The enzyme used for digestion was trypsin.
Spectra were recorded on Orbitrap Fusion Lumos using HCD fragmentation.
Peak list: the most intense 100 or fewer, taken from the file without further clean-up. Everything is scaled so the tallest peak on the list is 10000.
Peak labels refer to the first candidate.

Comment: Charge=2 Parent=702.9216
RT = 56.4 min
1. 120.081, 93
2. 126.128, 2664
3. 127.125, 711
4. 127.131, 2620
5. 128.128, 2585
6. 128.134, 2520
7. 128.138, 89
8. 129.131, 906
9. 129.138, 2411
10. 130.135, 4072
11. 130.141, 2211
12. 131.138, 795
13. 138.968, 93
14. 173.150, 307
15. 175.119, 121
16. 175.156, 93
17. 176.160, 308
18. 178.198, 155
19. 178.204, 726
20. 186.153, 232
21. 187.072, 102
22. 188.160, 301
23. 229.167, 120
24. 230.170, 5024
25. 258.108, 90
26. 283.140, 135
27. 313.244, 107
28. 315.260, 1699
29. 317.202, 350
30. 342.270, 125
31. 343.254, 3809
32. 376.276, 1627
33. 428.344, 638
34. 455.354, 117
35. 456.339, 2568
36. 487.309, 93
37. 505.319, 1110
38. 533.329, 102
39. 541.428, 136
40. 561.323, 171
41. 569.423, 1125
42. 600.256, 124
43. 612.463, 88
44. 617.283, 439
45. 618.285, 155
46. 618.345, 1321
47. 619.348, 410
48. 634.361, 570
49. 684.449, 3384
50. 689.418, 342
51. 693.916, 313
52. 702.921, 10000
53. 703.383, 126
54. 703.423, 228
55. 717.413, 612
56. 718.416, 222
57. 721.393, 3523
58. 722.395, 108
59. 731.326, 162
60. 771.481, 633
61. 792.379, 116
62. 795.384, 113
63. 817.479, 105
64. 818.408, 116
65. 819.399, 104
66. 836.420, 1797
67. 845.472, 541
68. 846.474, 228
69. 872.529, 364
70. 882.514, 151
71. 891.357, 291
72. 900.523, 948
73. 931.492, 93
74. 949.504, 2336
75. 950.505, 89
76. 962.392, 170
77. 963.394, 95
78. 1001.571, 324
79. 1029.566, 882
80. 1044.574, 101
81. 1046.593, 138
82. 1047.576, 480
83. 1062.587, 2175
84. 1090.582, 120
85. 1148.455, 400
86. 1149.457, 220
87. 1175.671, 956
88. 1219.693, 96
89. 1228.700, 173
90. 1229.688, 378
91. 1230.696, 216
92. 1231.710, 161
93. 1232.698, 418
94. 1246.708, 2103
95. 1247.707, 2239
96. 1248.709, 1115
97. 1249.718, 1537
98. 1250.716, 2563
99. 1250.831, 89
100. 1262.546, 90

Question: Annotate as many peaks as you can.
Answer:
376.28,y1
505.32,y2
634.36,y3
721.39,y4
836.42,y5
949.50,y6
1062.59,y7
343.25,b1
456.34,b2
569.42,b3
684.45,b4
771.48,b5
900.52,b6
1029.57,b7
487.31,y2-18
703.38,y4-18
818.41,y5-18
819.40,y5-17
931.49,y6-18
1044.57,y7-18
882.51,b6-18
315.26,a1
428.34,a2
541.43,a3
872.53,a6
1001.57,a7
693.92,prec-18^2
702.92,prec^2
230.17,intact tag
126.13,tag reporter
127.13,tag reporter
127.13,tag reporter
128.13,tag reporter
128.13,tag reporter
128.14,tag reporter
129.13,tag reporter
129.14,tag reporter
130.14,tag reporter
130.14,tag reporter
131.14,tag reporter
703.42,prec^2 M+1
722.40,y4 M+1
950.51,y6 M+1

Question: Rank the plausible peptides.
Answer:
* (tmt)-LILDSEEK(tmt)	very strong, 99%

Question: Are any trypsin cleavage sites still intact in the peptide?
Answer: The peptide contains none.